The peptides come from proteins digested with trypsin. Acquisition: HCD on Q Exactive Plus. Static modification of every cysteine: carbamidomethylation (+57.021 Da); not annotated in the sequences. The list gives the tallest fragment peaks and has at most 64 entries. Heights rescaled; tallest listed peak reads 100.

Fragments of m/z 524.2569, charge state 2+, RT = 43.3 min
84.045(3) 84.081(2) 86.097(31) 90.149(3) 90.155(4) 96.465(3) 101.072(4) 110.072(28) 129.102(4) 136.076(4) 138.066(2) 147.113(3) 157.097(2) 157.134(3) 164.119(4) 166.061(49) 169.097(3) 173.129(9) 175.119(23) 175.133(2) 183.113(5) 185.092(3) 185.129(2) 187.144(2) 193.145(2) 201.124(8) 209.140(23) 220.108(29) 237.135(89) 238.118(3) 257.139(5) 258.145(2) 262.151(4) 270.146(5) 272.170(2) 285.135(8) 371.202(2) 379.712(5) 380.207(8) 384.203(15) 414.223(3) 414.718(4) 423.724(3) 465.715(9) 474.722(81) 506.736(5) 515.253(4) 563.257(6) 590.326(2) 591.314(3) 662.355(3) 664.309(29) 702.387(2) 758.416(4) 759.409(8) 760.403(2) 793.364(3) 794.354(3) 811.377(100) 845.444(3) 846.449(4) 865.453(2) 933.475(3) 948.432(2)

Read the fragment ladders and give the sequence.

The precursor at m/z 524.2569, charge 2+, has a neutral mass of 1046.499 Da.

y ladder, starting at 19.018 for water plus a proton, read from the C-terminus:
y1 175.119: +156.101 = R
y 563.257: +388.138 = unidentified residues
y 664.309: +101.052 = T
y 811.377: +147.068 = F
y 948.432: +137.055 = H
Subtract the last y ion from the whole peptide (MH+): 99.07 = V

b ladder, read from the N-terminal end, beginning with a proton (1.007):
b2 237.135: +236.128 = maybe H + V; order not shown
b3 384.203: +147.068 = F

The steps fix VHFT[gap 388.138]R, where a mass stands for residues that they leave open.

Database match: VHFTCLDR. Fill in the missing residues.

388.138: C(cam)LD, 388.142 by calculation
The peptide's calculated mass is 1046.497 Da.

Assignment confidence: very strong, 99%
Assignments: 86.097 imm. L/I, 110.072 imm. H, 175.119 y1, 209.140 a2, 237.135 b2, 257.139 int. HF-CO, 285.135 int. HF, 384.203 b3, 465.715 y7-H2O²⁺, 474.722 y7²⁺, 515.253 precursor-H2O²⁺, 563.257 y4, 664.309 y5, 793.364 y6-H2O, 794.354 y6-NH3, 811.377 y6, 948.432 y7